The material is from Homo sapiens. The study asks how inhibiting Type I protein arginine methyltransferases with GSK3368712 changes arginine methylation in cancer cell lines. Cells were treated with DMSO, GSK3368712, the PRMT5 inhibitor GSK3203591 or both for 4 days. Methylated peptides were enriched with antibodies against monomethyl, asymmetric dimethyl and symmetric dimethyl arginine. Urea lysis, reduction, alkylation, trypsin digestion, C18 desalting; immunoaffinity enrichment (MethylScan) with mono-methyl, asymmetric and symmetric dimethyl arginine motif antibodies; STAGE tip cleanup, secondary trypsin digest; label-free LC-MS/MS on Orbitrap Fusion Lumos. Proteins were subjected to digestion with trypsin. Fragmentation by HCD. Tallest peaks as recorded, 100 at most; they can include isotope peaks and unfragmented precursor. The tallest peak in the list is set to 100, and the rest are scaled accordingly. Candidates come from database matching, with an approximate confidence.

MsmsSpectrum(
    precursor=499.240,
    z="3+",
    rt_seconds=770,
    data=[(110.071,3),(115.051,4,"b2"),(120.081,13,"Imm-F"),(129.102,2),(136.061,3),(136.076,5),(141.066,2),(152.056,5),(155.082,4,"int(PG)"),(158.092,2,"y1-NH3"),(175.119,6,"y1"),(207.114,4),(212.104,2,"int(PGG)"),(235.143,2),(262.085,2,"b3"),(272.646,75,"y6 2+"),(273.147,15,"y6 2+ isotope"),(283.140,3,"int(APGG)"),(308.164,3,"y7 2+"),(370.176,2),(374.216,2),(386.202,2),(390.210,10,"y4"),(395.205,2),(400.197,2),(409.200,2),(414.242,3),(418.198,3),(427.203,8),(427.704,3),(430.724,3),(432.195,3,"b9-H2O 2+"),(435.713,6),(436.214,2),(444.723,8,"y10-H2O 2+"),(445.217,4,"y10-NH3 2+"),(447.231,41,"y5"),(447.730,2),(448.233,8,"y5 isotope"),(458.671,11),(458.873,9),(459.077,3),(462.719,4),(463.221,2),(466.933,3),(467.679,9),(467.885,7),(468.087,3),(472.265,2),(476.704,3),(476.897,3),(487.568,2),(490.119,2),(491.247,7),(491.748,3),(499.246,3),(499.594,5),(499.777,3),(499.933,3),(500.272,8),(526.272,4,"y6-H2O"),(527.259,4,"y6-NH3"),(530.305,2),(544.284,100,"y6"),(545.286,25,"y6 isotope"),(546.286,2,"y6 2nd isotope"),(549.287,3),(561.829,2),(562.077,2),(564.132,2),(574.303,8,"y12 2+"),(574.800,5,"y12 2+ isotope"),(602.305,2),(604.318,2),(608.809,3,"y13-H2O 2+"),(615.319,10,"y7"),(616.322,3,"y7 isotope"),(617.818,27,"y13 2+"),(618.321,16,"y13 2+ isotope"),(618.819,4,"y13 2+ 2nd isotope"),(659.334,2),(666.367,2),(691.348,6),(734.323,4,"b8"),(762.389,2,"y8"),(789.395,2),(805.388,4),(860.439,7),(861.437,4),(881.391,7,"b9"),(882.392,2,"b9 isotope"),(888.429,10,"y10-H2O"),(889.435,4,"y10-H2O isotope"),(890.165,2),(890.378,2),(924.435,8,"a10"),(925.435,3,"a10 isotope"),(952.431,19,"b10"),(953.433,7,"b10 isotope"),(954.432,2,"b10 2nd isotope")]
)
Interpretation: GGM[+15.9949]SGR[+28.0313]GSFAPGGASR
ID confidence: strong
Theoretical neutral mass: 1494.6998 Da; Cleavages seen: 9 of 15; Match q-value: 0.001; From protein: Scaffold attachment factor B1 (SAFB, Q15424); Protein positions: 869-884; Taxon: Homo sapiens; Measured neutral mass: 1494.698 Da